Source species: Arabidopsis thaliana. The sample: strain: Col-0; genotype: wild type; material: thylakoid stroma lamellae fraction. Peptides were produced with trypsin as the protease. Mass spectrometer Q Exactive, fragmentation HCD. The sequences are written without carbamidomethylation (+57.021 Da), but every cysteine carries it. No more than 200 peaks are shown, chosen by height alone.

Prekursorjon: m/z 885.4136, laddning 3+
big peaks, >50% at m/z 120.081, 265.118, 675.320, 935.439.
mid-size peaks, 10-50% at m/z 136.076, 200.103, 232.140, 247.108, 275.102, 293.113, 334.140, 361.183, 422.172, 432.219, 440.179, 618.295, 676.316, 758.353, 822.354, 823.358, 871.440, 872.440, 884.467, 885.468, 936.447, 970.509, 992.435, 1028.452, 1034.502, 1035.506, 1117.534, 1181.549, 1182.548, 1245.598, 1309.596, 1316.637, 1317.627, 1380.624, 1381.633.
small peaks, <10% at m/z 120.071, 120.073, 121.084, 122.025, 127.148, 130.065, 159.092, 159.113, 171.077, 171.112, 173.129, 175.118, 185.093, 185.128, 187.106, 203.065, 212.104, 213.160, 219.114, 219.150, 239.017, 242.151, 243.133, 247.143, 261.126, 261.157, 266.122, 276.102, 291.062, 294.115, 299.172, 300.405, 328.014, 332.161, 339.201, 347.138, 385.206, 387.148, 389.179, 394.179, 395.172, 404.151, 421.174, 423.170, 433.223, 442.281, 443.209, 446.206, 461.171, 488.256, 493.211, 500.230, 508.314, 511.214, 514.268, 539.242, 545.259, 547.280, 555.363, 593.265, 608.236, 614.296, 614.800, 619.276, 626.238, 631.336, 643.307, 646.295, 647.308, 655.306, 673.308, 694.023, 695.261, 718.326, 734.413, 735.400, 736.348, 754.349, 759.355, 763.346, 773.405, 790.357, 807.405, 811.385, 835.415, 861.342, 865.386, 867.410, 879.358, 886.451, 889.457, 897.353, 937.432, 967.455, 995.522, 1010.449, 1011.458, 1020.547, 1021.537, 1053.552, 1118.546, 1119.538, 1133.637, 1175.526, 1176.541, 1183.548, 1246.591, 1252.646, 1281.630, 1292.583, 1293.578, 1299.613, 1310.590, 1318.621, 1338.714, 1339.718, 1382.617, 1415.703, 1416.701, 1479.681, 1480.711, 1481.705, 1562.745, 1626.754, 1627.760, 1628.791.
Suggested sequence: EYFADSTTLFVAQM(ox)VLM(ox)GWAEGR
Est. probability: 0.99
Modifications: oxidation on M14 and oxidation on M17 | Calculated mass: 2653.2193 Da | Error: -0.1 ppm | Explained intensity: 69% | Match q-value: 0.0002 | Observed mass: 2653.219 Da
Peak annotations:
m/z 120.081: F immonium
m/z 675.320: y6
m/z 265.118: a2
m/z 935.439: y8
m/z 432.219: y4
m/z 822.354: y7
m/z 232.140: y2
m/z 293.113: b2
m/z 422.172: b3-H2O
m/z 1034.502: y9
m/z 871.440: y8-CH4SO
m/z 361.183: y3
m/z 1181.549: y10
m/z 1380.624: y12
m/z 247.108: internal M(ox)V
m/z 758.353: y7-CH4SO
m/z 1316.637: y12-CH4SO
m/z 136.076: Y immonium
m/z 936.447: y8 isotope
m/z 1309.596: y11
m/z 970.509: y9-CH4SO
m/z 823.358: y7 isotope
m/z 440.179: b3
m/z 618.295: y5
m/z 1381.633: y12 isotope
m/z 872.440: y8-CH4SO isotope
m/z 334.140: internal FAD
m/z 1182.548: y10 isotope
m/z 275.102: b2-H2O
m/z 200.103: internal AQ
m/z 1035.506: y9 isotope
m/z 1245.598: y11-CH4SO
m/z 1028.452: b9
m/z 1310.590: y11 isotope
m/z 175.118: y1
m/z 759.355: y7-CH4SO isotope
m/z 646.295: y11-H2O^2
m/z 159.092: W immonium
m/z 1010.449: b9-H2O
m/z 1416.701: y13-CH4SO isotope
m/z 219.114: internal FA
m/z 1292.583: y11-NH3
m/z 446.206: internal VAQM(ox)
m/z 493.211: b4-H2O
m/z 655.306: y11^2
m/z 608.236: b5-H2O
m/z 695.261: b6-H2O
m/z 433.223: y4 isotope
m/z 347.138: internal AQM(ox)
m/z 266.122: a2 isotope
m/z 276.102: internal QM(ox)
m/z 1479.681: y13
m/z 1293.578: y11-NH3 isotope
m/z 626.238: b5
m/z 219.150: internal FV-CO
m/z 897.353: b8-H2O
m/z 294.115: b2 isotope
m/z 171.112: internal VA
m/z 261.126: internal LM(ox)
m/z 1627.760: y14 isotope
m/z 1415.703: y13-CH4SO
m/z 1011.458: b9-H2O isotope
m/z 1175.526: b10
m/z 421.174: internal FADS
m/z 1626.754: y14
m/z 1183.548: y10 2nd isotope
m/z 511.214: b4
m/z 247.143: internal FV
m/z 213.160: internal VL
m/z 121.084: F immonium isotope
m/z 299.172: internal VAQ
m/z 261.157: internal LF
m/z 203.065: internal DS